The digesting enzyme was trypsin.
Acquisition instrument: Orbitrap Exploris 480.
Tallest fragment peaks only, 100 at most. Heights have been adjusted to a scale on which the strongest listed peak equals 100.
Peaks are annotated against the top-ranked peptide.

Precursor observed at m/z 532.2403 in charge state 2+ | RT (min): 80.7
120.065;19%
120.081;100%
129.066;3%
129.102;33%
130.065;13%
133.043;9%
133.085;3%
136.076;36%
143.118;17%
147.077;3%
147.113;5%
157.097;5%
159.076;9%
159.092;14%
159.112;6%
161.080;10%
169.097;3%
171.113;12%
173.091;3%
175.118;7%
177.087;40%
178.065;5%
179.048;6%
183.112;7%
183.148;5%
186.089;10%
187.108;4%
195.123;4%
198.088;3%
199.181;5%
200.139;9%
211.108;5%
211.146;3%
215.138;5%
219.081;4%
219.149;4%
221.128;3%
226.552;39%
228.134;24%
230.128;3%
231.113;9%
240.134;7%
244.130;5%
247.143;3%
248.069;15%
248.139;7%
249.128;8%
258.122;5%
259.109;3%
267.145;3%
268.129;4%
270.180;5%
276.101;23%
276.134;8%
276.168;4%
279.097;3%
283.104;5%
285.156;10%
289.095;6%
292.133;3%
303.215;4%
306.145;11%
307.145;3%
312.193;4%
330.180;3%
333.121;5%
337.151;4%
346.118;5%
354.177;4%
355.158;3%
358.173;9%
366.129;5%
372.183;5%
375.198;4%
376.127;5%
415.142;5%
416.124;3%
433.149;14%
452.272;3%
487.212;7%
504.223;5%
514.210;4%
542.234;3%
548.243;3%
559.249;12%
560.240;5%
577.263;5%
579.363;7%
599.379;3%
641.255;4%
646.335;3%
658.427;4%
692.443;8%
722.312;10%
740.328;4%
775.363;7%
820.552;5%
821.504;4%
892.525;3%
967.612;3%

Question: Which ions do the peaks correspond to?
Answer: 177.087 y2 +TG; 487.212 y4 +YF; 276.134 b2 +QF; 375.198 b3 +V; 577.263 b5 +SD; 740.328 b6 +Y; 159.076 y2-H2O; 306.145 y3-H2O; 258.122 b2-H2O; 259.109 b2-NH3; 358.173 b3-NH3; 559.249 b5-H2O; 560.240 b5-NH3; 722.312 b6-H2O; 248.139 a2; 366.129 internal SDY; 120.081 Imm-F; 136.076 Imm-Y

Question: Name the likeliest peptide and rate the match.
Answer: QFVSDYFTG, probability 0.95

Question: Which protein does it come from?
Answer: Uncharacterized protein (Ferpe_1924, H9UEN0), residues 107 to 115.

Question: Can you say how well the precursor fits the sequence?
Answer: Theoretical m/z = 532.2402, thus error = +0.2 ppm.

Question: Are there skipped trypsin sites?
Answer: No, none.